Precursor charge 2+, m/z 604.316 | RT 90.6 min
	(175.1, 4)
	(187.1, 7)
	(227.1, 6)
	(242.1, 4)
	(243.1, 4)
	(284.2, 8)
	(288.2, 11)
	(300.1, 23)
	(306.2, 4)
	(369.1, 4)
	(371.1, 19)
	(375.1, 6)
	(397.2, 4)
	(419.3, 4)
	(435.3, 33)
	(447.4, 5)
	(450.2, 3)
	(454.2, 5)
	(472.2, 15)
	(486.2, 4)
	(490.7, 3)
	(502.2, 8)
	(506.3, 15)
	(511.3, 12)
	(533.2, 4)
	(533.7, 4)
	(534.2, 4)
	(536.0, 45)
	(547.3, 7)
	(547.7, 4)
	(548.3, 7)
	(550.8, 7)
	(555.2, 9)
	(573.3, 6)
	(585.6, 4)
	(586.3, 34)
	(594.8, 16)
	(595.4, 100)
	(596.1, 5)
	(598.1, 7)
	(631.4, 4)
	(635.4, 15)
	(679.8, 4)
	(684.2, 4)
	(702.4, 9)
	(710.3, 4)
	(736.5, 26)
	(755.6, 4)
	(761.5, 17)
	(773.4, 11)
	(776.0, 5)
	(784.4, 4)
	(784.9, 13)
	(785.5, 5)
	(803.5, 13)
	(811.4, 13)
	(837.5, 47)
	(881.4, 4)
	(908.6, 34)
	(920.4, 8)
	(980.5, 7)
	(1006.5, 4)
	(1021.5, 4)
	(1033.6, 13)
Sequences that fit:
  DALATTEAFIR, probability 99%
Calculated monoisotopic mass: 1206.6245 Da | Matched intensity: 58% | Backbone bonds with an ion: 9 of 10 | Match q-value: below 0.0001 | Protein match: TOG domain-containing protein (AB1Y20_001981, A0AB34J849) | Position in protein: 2665-2675 | Taxon: Prymnesium parvum | Measured neutral mass: 1206.617 Da
Peak labels:
	(175.1, 4) y1
	(187.1, 7) b2
	(227.1, 6) none
	(242.1, 4) none
	(243.1, 4) none
	(284.2, 8) none
	(288.2, 11) y2
	(300.1, 23) b3
	(306.2, 4) none
	(369.1, 4) none
	(371.1, 19) b4
	(375.1, 6) none
	(397.2, 4) none
	(419.3, 4) y7²⁺
	(435.3, 33) y3
	(447.4, 5) none
	(450.2, 3) none
	(454.2, 5) b5-H2O
	(472.2, 15) b5
	(486.2, 4) none
	(490.7, 3) none
	(502.2, 8) none
	(506.3, 15) y4
	(511.3, 12) y9²⁺
	(533.2, 4) none
	(533.7, 4) none
	(534.2, 4) none
	(536.0, 45) none
	(547.3, 7) none
	(547.7, 4) none
	(548.3, 7) none
	(550.8, 7) none
	(555.2, 9) b6-H2O
	(573.3, 6) b6
	(585.6, 4) none
	(586.3, 34) none
	(594.8, 16) none
	(595.4, 100) prec-H2O²⁺
	(596.1, 5) none
	(598.1, 7) none
	(631.4, 4) none
	(635.4, 15) y5
	(679.8, 4) none
	(684.2, 4) none
	(702.4, 9) b7
	(710.3, 4) none
	(736.5, 26) y6
	(755.6, 4) none
	(761.5, 17) none
	(773.4, 11) b8
	(776.0, 5) none
	(784.4, 4) none
	(784.9, 13) none
	(785.5, 5) none
	(803.5, 13) none
	(811.4, 13) none
	(837.5, 47) y7
	(881.4, 4) none
	(908.6, 34) y8
	(920.4, 8) b9
	(980.5, 7) none
	(1006.5, 4) none
	(1021.5, 4) y9
	(1033.6, 13) b10

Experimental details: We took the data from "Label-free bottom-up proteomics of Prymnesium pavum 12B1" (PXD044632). Derived from Prymnesium parvum. The sample: strain: 12B1; material: lyophilized cell pellet; extract: tryptic peptides (urea/SDS lysate). The proteins were cleaved with trypsin. Precursors were fragmented using CID; instrument: Orbitrap Fusion. The fragment scans are low resolution (about ±0.5 m/z).